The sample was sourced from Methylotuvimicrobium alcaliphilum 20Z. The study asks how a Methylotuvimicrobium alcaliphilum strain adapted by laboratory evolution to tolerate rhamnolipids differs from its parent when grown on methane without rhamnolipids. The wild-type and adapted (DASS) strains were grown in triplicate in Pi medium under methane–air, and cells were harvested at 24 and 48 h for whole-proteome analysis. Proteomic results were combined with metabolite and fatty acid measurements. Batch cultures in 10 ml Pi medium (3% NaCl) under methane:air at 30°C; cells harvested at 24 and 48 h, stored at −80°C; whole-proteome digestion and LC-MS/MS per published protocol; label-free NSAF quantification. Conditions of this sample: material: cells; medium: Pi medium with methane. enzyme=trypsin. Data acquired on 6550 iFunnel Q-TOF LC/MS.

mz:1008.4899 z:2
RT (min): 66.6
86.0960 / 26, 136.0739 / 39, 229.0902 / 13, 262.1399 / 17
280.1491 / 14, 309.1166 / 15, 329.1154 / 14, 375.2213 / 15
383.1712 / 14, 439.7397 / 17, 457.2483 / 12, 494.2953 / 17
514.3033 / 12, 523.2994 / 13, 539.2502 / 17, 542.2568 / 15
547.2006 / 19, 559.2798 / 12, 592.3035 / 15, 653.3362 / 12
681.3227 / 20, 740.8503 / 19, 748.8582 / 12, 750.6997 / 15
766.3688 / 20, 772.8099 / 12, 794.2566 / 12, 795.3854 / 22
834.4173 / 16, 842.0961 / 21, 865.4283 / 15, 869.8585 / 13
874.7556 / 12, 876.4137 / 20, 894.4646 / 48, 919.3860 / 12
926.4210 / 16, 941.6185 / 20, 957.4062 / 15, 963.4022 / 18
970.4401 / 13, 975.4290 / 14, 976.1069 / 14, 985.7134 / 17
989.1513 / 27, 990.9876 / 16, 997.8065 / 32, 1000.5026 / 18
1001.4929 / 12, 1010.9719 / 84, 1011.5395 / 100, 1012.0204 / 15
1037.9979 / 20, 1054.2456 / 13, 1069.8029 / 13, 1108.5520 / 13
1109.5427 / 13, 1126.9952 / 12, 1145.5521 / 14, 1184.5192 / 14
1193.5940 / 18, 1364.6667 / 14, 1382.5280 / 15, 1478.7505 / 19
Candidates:
- NNPGGVLNAAVDVSDAFLDK - fairly confident, 90%
Modified residues: none
Calculated mass: 2014.9960 Da
Mass error: -15.2 ppm
Explained intensity: 17%
Backbone bonds with an ion: 9 of 19
Protein: Peptidase S41A, C-terminal protease (MEALZ_0439, G4SYD7)
Position in protein: 242-261
Species: Methylotuvimicrobium alcaliphilum
Precursor neutral mass: 2014.965 Da
Stretches of unproven order: P3-G4, G5-V6, N8-A10, V11-D12, S14-F17, D19-K20
Assigned peaks: 894.4646: y8 | 86.0960: imm(L/I) | 795.3854: y7 | 539.2502: b6 | 262.1399: y2 | 375.2213: y3 | 309.1166: b3-NH3 | 1364.6667: y13 | 383.1712: b4 | 229.0902: b2 | 1108.5520: y10